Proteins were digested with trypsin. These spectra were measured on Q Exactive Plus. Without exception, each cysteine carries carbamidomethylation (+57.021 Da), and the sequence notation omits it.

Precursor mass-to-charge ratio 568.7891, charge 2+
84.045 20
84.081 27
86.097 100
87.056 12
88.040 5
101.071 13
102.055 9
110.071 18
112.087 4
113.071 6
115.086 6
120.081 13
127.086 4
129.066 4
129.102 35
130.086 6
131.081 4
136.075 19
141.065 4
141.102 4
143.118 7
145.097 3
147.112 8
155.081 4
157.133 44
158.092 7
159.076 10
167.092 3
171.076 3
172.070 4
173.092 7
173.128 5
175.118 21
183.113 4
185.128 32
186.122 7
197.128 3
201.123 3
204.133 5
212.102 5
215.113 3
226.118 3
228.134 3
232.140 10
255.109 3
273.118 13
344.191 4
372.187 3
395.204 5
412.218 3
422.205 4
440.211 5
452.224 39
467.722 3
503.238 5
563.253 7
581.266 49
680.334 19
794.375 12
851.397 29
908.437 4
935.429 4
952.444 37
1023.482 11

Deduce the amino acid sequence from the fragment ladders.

The neutral mass calculated from the precursor m/z 568.7891 and charge 2+ is 1135.564 Da.

Beginning at water plus a proton (19.018), read the y ions from the C-terminus:
y1 175.118: +156.100 = R
y2 232.140: +57.022 = G
y3 395.204: +163.064 = Y
y4 452.224: +57.020 = G
y5 581.266: +129.042 = E
y6 680.334: +99.068 = V
y7 794.375: +114.041 = N
y8 851.397: +57.022 = G
y9 952.444: +101.047 = T
y10 1023.482: +71.038 = A
Subtract the last y ion from the whole peptide (MH+): 113.09 = L/I

Answer: the peptide is LATGNVEGYGR, with calculated mass 1135.562 Da. The ladders do not distinguish L from I.

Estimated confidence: almost certain
Marked peaks:
  86.097 imm(L/I)
  581.266 y5+
  157.133 a2+
  452.224 y4+
  952.444 y9+
  185.128 b2+
  851.397 y8+
  175.118 y1+
  84.045 imm(E-H2O)
  136.075 imm(Y)
  680.334 y6+
  273.118 int(TGN)
  794.375 y7+
  87.056 imm(N)
  1023.482 y10+
  232.140 y2+
  159.076 int(TG)
  102.055 imm(E)
  158.092 y1-NH3+
  173.092 int(AT)
  563.253 y5-H2O+
  440.211 b5-NH3+
  503.238 y10-H2O++
  395.204 y3+
  112.087 imm(R-NH3)
  155.081 int(AT-H2O)
  141.065 int(TG-H2O)
  131.081 int(TG-CO)
  172.070 int(GN)
  145.097 int(AT-CO)
  372.187 int(TGNV)
  215.113 y2-NH3+
  467.722 y9-H2O++
  255.109 int(TGN-H2O)